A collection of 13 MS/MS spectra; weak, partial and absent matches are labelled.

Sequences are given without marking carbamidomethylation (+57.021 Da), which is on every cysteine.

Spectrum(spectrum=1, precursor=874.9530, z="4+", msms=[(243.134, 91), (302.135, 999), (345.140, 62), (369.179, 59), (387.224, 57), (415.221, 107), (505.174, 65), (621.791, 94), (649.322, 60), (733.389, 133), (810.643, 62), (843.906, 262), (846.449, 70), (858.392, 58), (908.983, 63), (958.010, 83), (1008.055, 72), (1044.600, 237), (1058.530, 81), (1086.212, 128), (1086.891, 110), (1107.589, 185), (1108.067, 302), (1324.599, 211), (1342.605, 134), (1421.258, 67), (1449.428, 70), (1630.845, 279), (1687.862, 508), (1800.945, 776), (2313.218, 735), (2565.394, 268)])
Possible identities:
  AGIPTSLAMHDM[+15.9949]GLATIIGPVDKDASGKPLSASMK - 30%
  AGIPTSLAM[+15.9949]HDMGLATIIGPVDKDASGKPLSASMK - 30%
The peaks do not settle the modification site.
Peaks accounted for, assuming the first: y7 733.389; y16 1630.845; y17 1687.862; y18 1800.945; int GPVD 369.179

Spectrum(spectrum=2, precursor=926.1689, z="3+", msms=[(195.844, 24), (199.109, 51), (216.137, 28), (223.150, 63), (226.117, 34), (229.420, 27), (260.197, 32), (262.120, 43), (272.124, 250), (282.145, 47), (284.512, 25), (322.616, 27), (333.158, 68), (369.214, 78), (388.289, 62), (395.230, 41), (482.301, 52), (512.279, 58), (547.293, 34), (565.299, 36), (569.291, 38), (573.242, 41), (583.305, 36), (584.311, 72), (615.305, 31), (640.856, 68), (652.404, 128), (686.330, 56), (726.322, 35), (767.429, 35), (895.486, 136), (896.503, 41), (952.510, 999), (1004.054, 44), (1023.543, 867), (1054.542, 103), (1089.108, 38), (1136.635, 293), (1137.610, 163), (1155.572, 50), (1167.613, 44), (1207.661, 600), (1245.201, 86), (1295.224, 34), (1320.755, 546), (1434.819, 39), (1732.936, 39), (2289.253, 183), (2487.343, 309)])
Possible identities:
  TSTPTLGICLGNQILALAGGADTYKLK - 99%
Mods: only the fixed ones; Mass error: +0.3 ppm; From protein: Carbamoyl phosphate synthase small chain (carA, A0A060HHP4); Organism: Nitrososphaera viennensis
Peaks accounted for: y2 260.197; y3 388.289; y5 652.404; y6 767.429; y8 895.486; y9 952.510; y10 1023.543; y10²⁺ 512.279; y11 1136.635; y12 1207.661; y13 1320.755; y17 1732.936; y22 2289.253; y24 2487.343; b3-H2O 272.124; b6-H2O 583.305; int TP 199.109; int PTLG 369.214

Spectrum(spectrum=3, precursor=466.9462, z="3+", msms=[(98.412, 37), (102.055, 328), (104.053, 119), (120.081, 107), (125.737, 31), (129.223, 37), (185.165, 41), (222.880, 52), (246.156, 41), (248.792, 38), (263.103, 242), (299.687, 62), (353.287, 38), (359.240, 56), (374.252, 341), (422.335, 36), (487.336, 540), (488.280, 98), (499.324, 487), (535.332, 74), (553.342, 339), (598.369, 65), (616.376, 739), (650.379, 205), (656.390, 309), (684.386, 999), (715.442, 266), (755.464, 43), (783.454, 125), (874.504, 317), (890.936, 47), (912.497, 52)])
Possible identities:
  VLRPSMVEIARK - 99%
Mods: none; Mass error: -0.7 ppm; From protein: Protein GrpE (grpE, A0A060HU74); Organism: Nitrososphaera viennensis
Peaks accounted for: y3 374.252; y4 487.336; y5 616.376; y6 715.442; y11²⁺ 650.379; b5 553.342; b6 684.386; b7 783.454; b8 912.497; y5-H2O 598.369; y5-H2O²⁺ 299.687; b5-H2O 535.332; a2 185.165; a6 656.390; a7 755.464; immonium E 102.055; immonium M 104.053

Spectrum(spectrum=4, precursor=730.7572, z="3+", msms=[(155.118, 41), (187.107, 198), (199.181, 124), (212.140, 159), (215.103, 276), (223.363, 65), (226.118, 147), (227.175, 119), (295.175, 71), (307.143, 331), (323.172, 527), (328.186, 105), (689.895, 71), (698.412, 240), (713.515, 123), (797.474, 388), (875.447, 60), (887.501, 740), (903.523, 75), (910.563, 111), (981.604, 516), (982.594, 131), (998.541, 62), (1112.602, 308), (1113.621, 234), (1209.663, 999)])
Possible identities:
  KLEVEVVLAPPQPSLALVCK - 90%
Mods: only the fixed ones; Mass error: +0.2 ppm; From protein: Triose-phosphate isomerase (tpiA, A0A060HJH7); Organism: Nitrososphaera viennensis
Peaks accounted for: y2 307.143; y8 887.501; y10 1112.602; y11 1209.663; b6 698.412; b7 797.474; b8 910.563; b9 981.604; y9-NH3 998.541; int PQ 226.118; int PPQ 323.172; int VEV 328.186

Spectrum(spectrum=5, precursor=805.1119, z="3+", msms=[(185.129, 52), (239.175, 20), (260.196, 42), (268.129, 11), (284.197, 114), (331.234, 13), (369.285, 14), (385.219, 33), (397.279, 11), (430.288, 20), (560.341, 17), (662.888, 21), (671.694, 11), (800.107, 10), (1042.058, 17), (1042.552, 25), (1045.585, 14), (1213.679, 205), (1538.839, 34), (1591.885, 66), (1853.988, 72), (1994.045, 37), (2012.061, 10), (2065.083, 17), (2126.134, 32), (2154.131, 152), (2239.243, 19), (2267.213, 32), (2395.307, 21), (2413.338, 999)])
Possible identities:
  RIDIASLITHRFDISDASAAIK - 90%
Mods: none; Mass error: +0.6 ppm; From protein: Putative NAD-dependent alcohol dehydrogenase (NVIE_008530, A0A060HHN2); Organism: Nitrososphaera viennensis
Peaks accounted for: y2 260.196; y3 331.234; y6 560.341; b3 385.219; b13 1538.839; b16 1853.988; b18 2012.061; b19²⁺ 1042.058; b20 2154.131; b21 2267.213; y20-H2O 2126.134; b18-H2O 1994.045; b19-H2O 2065.083; b19²⁺ isotope 1042.552

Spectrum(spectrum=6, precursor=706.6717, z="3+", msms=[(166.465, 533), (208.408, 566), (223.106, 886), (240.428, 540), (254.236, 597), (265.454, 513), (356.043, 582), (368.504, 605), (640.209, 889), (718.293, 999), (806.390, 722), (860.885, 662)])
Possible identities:
  VGLQNEAQVKDAFSDM[+15.9949]HGR - 60%
Peaks accounted for: y6 718.293; y15²⁺ 860.885

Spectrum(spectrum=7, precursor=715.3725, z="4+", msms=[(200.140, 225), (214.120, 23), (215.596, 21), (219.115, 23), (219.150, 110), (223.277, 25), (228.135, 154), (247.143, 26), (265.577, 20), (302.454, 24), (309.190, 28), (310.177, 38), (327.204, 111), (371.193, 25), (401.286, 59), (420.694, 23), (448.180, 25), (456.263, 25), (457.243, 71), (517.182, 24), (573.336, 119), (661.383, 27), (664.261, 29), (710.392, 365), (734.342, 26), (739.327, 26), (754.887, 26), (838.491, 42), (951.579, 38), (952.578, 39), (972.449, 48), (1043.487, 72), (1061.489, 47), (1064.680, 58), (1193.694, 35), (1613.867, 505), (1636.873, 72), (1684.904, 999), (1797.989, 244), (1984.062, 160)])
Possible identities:
  QVVFANDTDAIAYEQELLKHGDIIR - 99%
Mods: none; Mass error: -0.0 ppm; From protein: HNH endonuclease 5 domain-containing protein (NVIE_028910, A0A060HVU0); Organism: Nitrososphaera viennensis
Peaks accounted for: y3 401.286; y5 573.336; y6 710.392; y7 838.491; y8 951.579; y10 1193.694; y11²⁺ 661.383; y13 1613.867; y14 1684.904; y15 1797.989; y17 1984.062; b2 228.135; b3 327.204; b10 1061.489; b3-H2O 309.190; b3-NH3 310.177; b4-H2O 456.263; b4-NH3 457.243; b9-H2O 972.449; b10-H2O 1043.487; a2 200.140; int FA 219.115; int VF-CO 219.150; int VF 247.143; int QEL 371.193; y8 isotope 952.578

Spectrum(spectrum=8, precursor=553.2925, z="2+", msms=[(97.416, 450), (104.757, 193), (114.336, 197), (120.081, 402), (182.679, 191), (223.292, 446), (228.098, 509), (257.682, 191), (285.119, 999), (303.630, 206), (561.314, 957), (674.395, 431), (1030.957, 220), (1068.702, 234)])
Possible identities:
  [+42.0106]-AGGGFLSWIR - 90%
Mods: acetylation on the N-terminus; Mass error: -1.1 ppm; From protein: Putative phosphate transport regulator (NVIE_026490, A0A060HN96); Organism: Nitrososphaera viennensis
Peaks accounted for: y4 561.314; y5 674.395; b3 228.098; b4 285.119; immonium F 120.081

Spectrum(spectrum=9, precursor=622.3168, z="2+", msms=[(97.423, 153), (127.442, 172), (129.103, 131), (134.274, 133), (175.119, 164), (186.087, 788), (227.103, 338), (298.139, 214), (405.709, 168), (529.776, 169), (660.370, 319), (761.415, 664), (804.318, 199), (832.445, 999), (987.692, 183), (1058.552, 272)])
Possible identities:
  ANPEATSVALDR - 90%
Mods: none; Mass error: -1.1 ppm; From protein: Uncharacterized aminotransferase OR putativesoluble hydrogenase, small subunit (NVIE_011960, A0A060HFQ8); Organism: Nitrososphaera viennensis
Peaks accounted for: y1 175.119; y6 660.370; y7 761.415; y8 832.445; y10 1058.552; y10²⁺ 529.776; b2 186.087; int PE 227.103; int PEA 298.139

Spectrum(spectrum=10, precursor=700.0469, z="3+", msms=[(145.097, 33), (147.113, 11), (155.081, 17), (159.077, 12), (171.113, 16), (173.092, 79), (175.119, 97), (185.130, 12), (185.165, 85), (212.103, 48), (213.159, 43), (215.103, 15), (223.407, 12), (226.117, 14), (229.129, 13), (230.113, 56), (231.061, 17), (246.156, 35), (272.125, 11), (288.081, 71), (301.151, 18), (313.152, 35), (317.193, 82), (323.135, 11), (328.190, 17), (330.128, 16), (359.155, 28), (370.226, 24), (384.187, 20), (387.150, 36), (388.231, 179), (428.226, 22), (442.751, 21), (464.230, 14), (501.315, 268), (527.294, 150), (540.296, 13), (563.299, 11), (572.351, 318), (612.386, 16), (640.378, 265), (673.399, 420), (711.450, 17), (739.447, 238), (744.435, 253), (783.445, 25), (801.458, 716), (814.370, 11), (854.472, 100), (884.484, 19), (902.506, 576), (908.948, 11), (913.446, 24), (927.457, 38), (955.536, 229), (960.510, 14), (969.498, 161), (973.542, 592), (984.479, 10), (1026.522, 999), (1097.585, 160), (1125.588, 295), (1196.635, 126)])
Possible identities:
  GRDVVLVDDGVATGATAIAAAR - 99%
Mods: none; Mass error: +0.5 ppm; From protein: Putative phosphoribosyl transferase (NVIE_010900, A0A060HFB3); Organism: Nitrososphaera viennensis
Peaks accounted for: y1 175.119; y2 246.156; y3 317.193; y4 388.231; y5 501.315; y6 572.351; y7 673.399; y8 744.435; y9 801.458; y10 902.506; y11 973.542; b4 428.226; b5 527.294; b6 640.378; b7 739.447; b7²⁺ 370.226; b8 854.472; b9 969.498; b10 1026.522; b11 1125.588; b11²⁺ 563.299; b12 1196.635; y2-NH3 229.129; y9-H2O 783.445; y10-H2O²⁺ 442.751; y11-H2O 955.536; a6 612.386; a7 711.450; int AT-CO 145.097; int AT-H2O 155.081; int TG 159.077; int VA 171.113; int AT 173.092; int AI 185.130; int VL-CO 185.165; int ATG-H2O 212.103; int VL 213.159; int DV 215.103; int ATG 230.113; int DD 231.061; int DGV 272.125; int DDG 288.081; int ATGA 301.151; int VDD 330.128; int VDDG 387.150

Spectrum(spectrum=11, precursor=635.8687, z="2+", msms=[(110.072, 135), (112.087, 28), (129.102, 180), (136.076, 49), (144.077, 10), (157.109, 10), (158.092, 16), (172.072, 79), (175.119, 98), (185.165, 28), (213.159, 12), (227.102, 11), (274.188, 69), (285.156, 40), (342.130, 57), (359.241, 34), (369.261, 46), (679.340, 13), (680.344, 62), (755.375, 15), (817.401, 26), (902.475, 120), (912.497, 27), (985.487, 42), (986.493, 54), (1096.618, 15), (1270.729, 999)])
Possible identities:
  VLRPSMVEIAR - 90%
Mods: none; Mass error: +0.1 ppm; From protein: Protein GrpE (grpE, A0A060HU74); Organism: Nitrososphaera viennensis
Peaks accounted for: y1 175.119; y3 359.241; y8 902.475; b2 213.159; b3 369.261; b8 912.497; b10 1096.618; y1-H2O 157.109; y1-NH3 158.092; a2 185.165; p 1270.729; immonium R-NH3 112.087

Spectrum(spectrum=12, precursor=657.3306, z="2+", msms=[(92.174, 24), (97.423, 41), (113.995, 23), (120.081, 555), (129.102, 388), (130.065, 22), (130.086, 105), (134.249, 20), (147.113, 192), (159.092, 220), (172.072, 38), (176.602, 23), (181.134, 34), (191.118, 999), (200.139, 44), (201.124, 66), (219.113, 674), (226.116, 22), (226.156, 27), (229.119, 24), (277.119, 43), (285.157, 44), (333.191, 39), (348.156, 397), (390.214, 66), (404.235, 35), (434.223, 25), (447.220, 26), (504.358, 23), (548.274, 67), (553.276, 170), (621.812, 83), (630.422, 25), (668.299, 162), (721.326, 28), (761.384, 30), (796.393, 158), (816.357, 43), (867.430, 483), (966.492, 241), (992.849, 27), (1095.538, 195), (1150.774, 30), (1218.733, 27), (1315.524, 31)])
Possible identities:
  AFEVAKDYGWK - 99%
Mods: none; Mass error: +1.1 ppm; From protein: Putative isocitrate/isopropylmalate dehydrogenase (icd, A0A060HKT0); Organism: Nitrososphaera viennensis
Peaks accounted for: y1 147.113; y2 333.191; y3 390.214; y4 553.276; y5 668.299; y6 796.393; y7 867.430; y7²⁺ 434.223; y8 966.492; y9 1095.538; y9²⁺ 548.274; y10²⁺ 621.812; b2 219.113; b3 348.156; b4 447.220; b7 761.384; y1-H2O 129.102; y1-NH3 130.086; a2 191.118; int AK 200.139; int EV-CO 201.124; int EV 229.119; int FE 277.119; immonium F 120.081; immonium W 159.092

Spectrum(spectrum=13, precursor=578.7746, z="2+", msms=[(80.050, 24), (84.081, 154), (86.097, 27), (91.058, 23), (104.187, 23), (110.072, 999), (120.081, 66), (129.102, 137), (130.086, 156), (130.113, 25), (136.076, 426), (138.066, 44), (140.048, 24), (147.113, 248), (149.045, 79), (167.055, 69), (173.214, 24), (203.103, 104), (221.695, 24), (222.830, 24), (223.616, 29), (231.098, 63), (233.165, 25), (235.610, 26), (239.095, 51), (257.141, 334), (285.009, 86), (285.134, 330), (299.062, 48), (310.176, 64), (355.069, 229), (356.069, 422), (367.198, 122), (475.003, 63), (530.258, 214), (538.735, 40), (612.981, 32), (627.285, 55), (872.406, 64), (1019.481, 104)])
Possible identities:
  HFINDYGYK - 99%
Mods: none; Mass error: -0.2 ppm; From protein: Putative digeranylgeranylglycerophospholipid reductase (NVIE_012510, A0A060HFV5); Organism: Nitrososphaera viennensis
Peaks accounted for: y1 147.113; y2 310.176; y3 367.198; y4 530.258; y7 872.406; y8 1019.481; b2 285.134; b5 627.285; y1-H2O 129.102; y1-NH3 130.086; a2 257.141; immonium K-NH3 84.081; immonium L/I 86.097; immonium H 110.072; immonium F 120.081; immonium Y 136.076

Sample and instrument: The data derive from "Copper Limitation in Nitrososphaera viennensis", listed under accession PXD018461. Source organism: Nitrososphaera viennensis EN76. Digestion of the proteins employed trypsin. The mass spectrometer used for acquisition was Q Exactive Plus. Peaks come from MaxQuant's processed lists, in which most multiply charged fragments are given as 1+.